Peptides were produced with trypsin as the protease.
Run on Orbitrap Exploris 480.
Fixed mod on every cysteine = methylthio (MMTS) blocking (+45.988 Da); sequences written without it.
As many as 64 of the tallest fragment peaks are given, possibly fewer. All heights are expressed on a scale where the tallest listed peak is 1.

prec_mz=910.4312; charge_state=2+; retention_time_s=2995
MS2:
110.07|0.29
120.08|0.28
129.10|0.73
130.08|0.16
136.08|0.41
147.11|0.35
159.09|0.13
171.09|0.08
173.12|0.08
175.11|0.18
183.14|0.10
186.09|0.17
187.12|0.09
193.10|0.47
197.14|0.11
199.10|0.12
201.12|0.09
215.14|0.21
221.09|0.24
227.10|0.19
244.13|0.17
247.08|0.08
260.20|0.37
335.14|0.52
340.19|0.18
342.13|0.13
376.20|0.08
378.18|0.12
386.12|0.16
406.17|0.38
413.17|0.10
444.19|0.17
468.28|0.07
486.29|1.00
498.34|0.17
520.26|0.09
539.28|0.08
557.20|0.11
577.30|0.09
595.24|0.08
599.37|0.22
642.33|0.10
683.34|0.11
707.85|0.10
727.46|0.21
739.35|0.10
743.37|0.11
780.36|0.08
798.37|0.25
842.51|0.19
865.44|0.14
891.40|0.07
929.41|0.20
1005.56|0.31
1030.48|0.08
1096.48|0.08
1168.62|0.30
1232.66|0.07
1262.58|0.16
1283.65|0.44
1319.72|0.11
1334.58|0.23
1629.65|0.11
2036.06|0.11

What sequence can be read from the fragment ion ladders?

A precursor at m/z 910.4312 with charge 2+ means a neutral mass of 1818.848 Da.

y series, C-terminal end first, starting from the mass of water plus a proton (19.018):
y1 147.11: +128.09 = K
y2 260.20: +113.09 = L/I
y4 486.29: +226.09 = a mass that would fit E + P
y5 599.37: +113.08 = L/I
y6 727.46: +128.09 = K
y7 842.51: +115.05 = D
y8 1005.56: +163.05 = Y
y9 1168.62: +163.06 = Y
y10 1283.65: +115.03 = D
MH+ exceeds the last y ion by 536.21, corresponding to an open gap

b ladder, read from the N-terminal end, beginning with a proton (1.007):
b2 221.09: +220.08 = a mass that would fit G + Y
b3 335.14: +114.05 = N
b4 406.17: +71.03 = A
b? 1334.58: +928.41 = an open gap

Across the two ladders, b 406.17 to the complement of y 1283.65: 131.04 = M

The steps fix <220.08>NAMDYYDKL<226.09>LK, where a mass stands for residues that they leave open. Any L could be I.

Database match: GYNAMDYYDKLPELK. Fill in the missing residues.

The gap of 220.08 is GY, calculated 220.085.
The gap of 226.09 is PE, calculated 226.095.
Peptide mass: 1818.850 Da (calculated).

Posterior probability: 0.99
Peak labels: 147.11 = y1, 260.20 = y2, 486.29 = y4, 599.37 = y5, 727.46 = y6, 842.51 = y7, 1005.56 = y8, 1168.62 = y9, 1283.65 = y10, 642.33 = y10^2+, 707.85 = y11^2+, 743.37 = y12^2+, 221.09 = b2, 335.14 = b3, 406.17 = b4, 1334.58 = b11, 468.28 = y4-H2O, 193.10 = a2, 378.18 = a4, 227.10 = internal PE, 244.13 = internal DK, 340.19 = internal LPE, 136.08 = immonium Y